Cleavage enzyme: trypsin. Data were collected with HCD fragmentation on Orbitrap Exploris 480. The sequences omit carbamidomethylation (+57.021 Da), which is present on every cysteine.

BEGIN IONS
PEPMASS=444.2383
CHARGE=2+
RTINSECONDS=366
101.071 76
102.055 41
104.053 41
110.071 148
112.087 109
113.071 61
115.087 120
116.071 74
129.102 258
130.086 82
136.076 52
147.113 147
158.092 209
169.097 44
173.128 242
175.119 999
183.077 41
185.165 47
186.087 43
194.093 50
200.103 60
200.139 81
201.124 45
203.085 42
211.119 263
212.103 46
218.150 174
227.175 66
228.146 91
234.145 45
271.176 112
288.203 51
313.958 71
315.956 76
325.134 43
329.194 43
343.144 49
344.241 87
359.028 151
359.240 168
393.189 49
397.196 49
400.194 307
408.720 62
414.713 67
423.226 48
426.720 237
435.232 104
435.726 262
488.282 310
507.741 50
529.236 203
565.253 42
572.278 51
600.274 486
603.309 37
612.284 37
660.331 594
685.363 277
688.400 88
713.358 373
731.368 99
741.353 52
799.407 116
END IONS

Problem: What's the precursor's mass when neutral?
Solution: A neutral mass of 886.462 Da follows from (m/z − 1.00728) × 2.

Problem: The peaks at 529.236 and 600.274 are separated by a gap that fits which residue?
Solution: The step is 71.038; alanine (A) has residue mass 71.037 and matches it.

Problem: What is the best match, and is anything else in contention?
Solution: ARGDEALR, probability 0.99

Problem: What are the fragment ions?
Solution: 102.055 immonium E, 112.087 immonium R-NH3, 158.092 y(1)-NH3, 175.119 y(1), 211.119 b(2)-NH3, 228.146 b(2), 271.176 y(2)-NH3, 288.203 y(2), 359.240 y(3), 400.194 b(4), 408.720 y(7)²⁺, 435.232 prec-H2O²⁺, 435.726 prec-NH3²⁺, 488.282 y(4), 529.236 b(5), 572.278 a(6), 600.274 b(6), 603.309 y(5), 660.331 y(6), 685.363 a(7), 713.358 b(7), 799.407 y(7)-NH3

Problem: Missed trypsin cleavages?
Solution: missed=1; after R2.

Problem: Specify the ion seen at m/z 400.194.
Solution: m/z 400.194 = b(4); the first 4 residues (ARGD), charge 1+.

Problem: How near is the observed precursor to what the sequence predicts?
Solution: Error in ppm: 0.0 (calculated m/z 444.2383).

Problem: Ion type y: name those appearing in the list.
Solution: y1, y2, y3, y4, y5, y6 and y7.